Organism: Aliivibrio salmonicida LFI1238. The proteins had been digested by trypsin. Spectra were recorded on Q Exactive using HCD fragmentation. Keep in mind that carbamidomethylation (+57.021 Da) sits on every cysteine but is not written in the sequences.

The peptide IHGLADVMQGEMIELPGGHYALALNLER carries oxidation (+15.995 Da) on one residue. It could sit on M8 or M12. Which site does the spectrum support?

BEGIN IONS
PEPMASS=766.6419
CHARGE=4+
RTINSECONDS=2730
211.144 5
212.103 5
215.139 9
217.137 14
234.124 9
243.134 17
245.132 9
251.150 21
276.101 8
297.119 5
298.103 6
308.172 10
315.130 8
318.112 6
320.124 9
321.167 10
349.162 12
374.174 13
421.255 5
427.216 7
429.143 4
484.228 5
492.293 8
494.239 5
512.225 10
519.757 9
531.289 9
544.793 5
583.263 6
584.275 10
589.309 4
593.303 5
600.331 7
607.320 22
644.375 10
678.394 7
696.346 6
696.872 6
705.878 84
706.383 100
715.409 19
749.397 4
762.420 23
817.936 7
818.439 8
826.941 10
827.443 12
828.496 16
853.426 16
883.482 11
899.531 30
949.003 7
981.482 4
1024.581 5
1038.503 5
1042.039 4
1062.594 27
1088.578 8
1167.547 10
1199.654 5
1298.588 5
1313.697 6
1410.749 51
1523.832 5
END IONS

Localization to M8 is in line with b11++ at 584.275, b8+ at 853.426 and b11+ at 1167.547; localization to M12 is not. The modification is assigned to M8: IHGLADVM[Oxidation]QGEMIELPGGHYALALNLER.

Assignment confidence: 99%
Peak labels: 706.383 is b7+, 705.878 is y13++, 1410.749 is y13+, 899.531 is y8+, 1062.594 is y9+, 762.420 is y14++, 607.320 is b6+, 251.150 is b2+, 715.409 is y6+, 243.134 is int(IE), 853.426 is b8+, 828.496 is y7+, 217.137 is int(MI-CO), 374.174 is int(EMI), 349.162 is int(PGGH), 827.443 is y15++ isotope, 883.482 is y16++, 826.941 is y15++, 584.275 is b11++, 308.172 is b3+, 644.375 is y5+, 1167.547 is b11+, 512.225 is int(PGGHY), 245.132 is int(MI), 519.757 is b10++, 531.289 is y4+, 215.139 is int(IE-CO), 315.130 is int(QGE), 818.439 is y15-H2O++ isotope, 492.293 is b5+, 276.101 is int(M[Oxidation]Q), 600.331 is y10++, 427.216 is b8++, 678.394 is a7+, 949.003 is y17++, 817.936 is y15-H2O++, 583.263 is int(PGGHYA), 318.112 is int(GEM), 1313.697 is y12+, 696.872 is y13-H2O++, 212.103 is int(PGG), 1298.588 is b12+, 1523.832 is y14+, 1199.654 is y10+, 421.255 is b4+, 211.144 is int(LP), 1038.503 is b10+, 297.119 is int(QGE-H2O), 1042.039 is y19++, 589.309 is b6-H2O+, 981.482 is b9+